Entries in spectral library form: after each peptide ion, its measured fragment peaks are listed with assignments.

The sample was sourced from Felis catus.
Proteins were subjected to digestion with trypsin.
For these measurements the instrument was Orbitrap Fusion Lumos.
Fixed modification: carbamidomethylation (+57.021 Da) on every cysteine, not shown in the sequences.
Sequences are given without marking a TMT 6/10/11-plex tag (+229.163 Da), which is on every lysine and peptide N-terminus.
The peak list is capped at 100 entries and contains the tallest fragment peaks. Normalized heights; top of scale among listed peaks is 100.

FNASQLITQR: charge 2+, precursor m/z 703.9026
101.070 : 9 Imm-Q, 102.055 : 7, 109.481 : 3, 110.071 : 14, 110.720 : 4
112.457 : 3, 116.070 : 5, 120.080 : 13 Imm-F, 134.863 : 3, 136.075 : 21
139.406 : 4, 143.117 : 7, 143.590 : 4, 148.717 : 4, 148.873 : 5
156.403 : 5, 158.091 : 6 y1-NH3, 163.253 : 4, 165.101 : 5, 175.118 : 41 y1
178.238 : 17, 204.086 : 6, 230.112 : 12, 230.157 : 7, 230.169 : 100 cleaved tag
245.876 : 5, 248.179 : 8, 266.315 : 5, 269.123 : 7, 286.150 : 10 y2-NH3
303.177 : 9 y2, 308.104 : 18, 309.165 : 7, 316.173 : 9, 317.200 : 8
342.383 : 5, 349.242 : 16 a1, 376.274 : 29, 377.237 : 19 b1, 387.196 : 14 y3-NH3
445.749 : 6, 447.310 : 8, 448.242 : 7, 454.391 : 6, 463.286 : 6 a2
477.321 : 10, 480.263 : 11, 491.280 : 20 b2, 513.267 : 8, 521.249 : 5
534.323 : 6 a3, 554.782 : 7, 562.317 : 20 b3, 614.490 : 6, 631.339 : 6 b4-H2O
639.865 : 8, 649.348 : 15 b4, 681.886 : 28, 693.395 : 19, 694.893 : 13 prec-H2O^2+
695.389 : 26 prec-NH3^2+, 695.882 : 6, 714.341 : 7, 721.449 : 7, 749.411 : 10 a5
758.445 : 7 y6, 759.394 : 7 b5-H2O, 777.405 : 64 b5, 801.453 : 9, 802.495 : 7
813.438 : 10, 821.449 : 9, 834.531 : 7, 845.479 : 12 y7, 890.489 : 56 b6
916.518 : 18 y8, 960.292 : 7, 969.056 : 6, 970.027 : 6, 1003.570 : 30 b7
1030.558 : 37 y9, 1043.544 : 8, 1086.612 : 8 b8-H2O, 1089.488 : 6, 1104.616 : 10 b8
1126.574 : 6, 1177.626 : 24, 1232.661 : 14, 1234.656 : 7, 1248.662 : 58
1249.665 : 77, 1252.670 : 62
How sure: 0.99

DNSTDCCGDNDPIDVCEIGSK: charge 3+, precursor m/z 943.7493
102.418 : 8, 162.068 : 11, 163.854 : 12, 197.128 : 15, 230.170 : 50 cleaved tag
280.749 : 13, 310.211 : 18, 326.171 : 38 int(DPI), 330.579 : 15, 343.197 : 14
361.294 : 14, 376.276 : 38 y1, 381.774 : 14, 386.062 : 14, 459.763 : 17
463.306 : 35 y2, 469.184 : 15, 471.592 : 16, 520.329 : 100 y3, 633.412 : 28 y4
762.345 : 27 b5, 762.457 : 18 y5, 869.474 : 17, 890.489 : 15, 922.383 : 20 b6
922.486 : 49 y6, 949.073 : 14, 1136.572 : 24 y8, 1166.497 : 16, 1483.519 : 29 b11
1520.924 : 17
How sure: 0.99

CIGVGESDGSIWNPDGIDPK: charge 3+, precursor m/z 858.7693
132.080 : 2, 159.091 : 20 Imm-W, 170.059 : 1, 178.237 : 2, 185.091 : 1 int(PD-CO)
187.071 : 3 int(GE), 203.066 : 2 int(SD), 213.086 : 3 int(PD), 214.097 : 1, 230.170 : 10 cleaved tag
260.087 : 1 int(SDG), 270.108 : 5 int(PDG), 284.102 : 7, 293.076 : 1, 301.129 : 2 int(WN)
329.108 : 2, 337.186 : 2, 355.197 : 5, 362.205 : 2 a1, 376.275 : 8 y1
390.200 : 7 b1, 423.221 : 1, 472.325 : 3, 473.327 : 100 y2, 475.289 : 2 a2
485.773 : 5 y7^2+, 498.218 : 5 int(PDGID), 503.284 : 6 b2, 552.761 : 1, 560.305 : 10 b3
570.343 : 1 y3-H2O, 578.268 : 2, 588.354 : 12 y3, 631.378 : 4 a4, 659.373 : 20 b4
701.438 : 1 y4, 716.394 : 8 b5, 745.859 : 5, 758.459 : 9 y5, 817.440 : 2 a6
845.436 : 13 b6, 873.483 : 3 y6, 900.404 : 2, 932.467 : 5 b7, 952.525 : 2 y7-H2O
970.537 : 19 y7, 1047.494 : 10 b8, 1084.580 : 3 y8, 1095.548 : 1, 1104.515 : 5 b9
1163.552 : 5 a10, 1173.534 : 17 b10-H2O, 1191.545 : 19 b10, 1258.622 : 1, 1270.653 : 1 y9
1276.635 : 3 a11, 1286.618 : 5 b11-H2O, 1304.630 : 10 b11, 1462.720 : 1 a12, 1490.707 : 2 b12
1604.749 : 2 b13
How sure: 0.99